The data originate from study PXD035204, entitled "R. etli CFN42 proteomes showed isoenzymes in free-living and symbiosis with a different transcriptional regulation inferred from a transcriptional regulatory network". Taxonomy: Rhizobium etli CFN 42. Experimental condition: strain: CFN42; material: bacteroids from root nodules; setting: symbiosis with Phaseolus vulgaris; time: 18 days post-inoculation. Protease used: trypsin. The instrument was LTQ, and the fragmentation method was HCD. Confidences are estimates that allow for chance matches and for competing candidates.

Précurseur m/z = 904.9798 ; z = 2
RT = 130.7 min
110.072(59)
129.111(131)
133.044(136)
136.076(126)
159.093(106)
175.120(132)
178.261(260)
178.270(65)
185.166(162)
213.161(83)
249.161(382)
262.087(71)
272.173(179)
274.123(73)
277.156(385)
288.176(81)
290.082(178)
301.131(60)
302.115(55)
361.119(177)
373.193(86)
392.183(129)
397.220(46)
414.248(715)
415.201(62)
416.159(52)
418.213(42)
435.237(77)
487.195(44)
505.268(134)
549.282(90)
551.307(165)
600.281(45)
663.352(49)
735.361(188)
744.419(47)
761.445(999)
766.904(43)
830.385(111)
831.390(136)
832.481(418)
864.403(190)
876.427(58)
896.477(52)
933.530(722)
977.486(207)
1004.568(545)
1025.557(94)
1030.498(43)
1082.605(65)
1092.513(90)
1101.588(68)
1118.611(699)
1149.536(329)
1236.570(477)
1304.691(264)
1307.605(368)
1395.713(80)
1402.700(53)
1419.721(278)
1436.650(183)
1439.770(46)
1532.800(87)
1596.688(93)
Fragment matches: 110.072 -> Imm-H, 136.076 -> Imm-Y, 159.093 -> Imm-W, 175.120 -> y1, 249.161 -> a2, 277.156 -> b2, 301.131 -> int WN, 302.115 -> int DW, 392.183 -> int YLD, 397.220 -> y4-NH3, 414.248 -> y4, 415.201 -> int LDW, 416.159 -> int DWN, 487.195 -> int DWNA, 505.268 -> b4, 551.307 -> y5, 744.419 -> y7-NH3, 761.445 -> y7, 766.904 -> y14^2+, 832.481 -> y8, 876.427 -> b7, 933.530 -> y9, 1004.568 -> y10, 1030.498 -> b9-H2O, 1101.588 -> y11-NH3, 1118.611 -> y11, 1304.691 -> y12, 1395.713 -> b12, 1402.700 -> y13-NH3, 1419.721 -> y13, 1532.800 -> y14
Leading candidate: LYLDWNATAPLHPAAR 99%
Modified residues: none
Matched intensity: 60%
Observed mass: 1807.945 Da
Order not shown by the fragments: L1-Y2, P10-L11, P13-A15
Probable co-eluting peptide: VLC[Carbamidomethyl]EASGDIEWNYPR (2+, m/z 904.92): 213.161 -> b2, 272.173 -> y2, 373.193 -> b3, 435.237 -> y3, 549.282 -> y4, 735.361 -> y5, 864.403 -> y6, 977.486 -> y7, 1092.513 -> y8, 1149.536 -> y9, 1236.570 -> y10, 1307.605 -> y11, 1436.650 -> y12, 1596.688 -> y13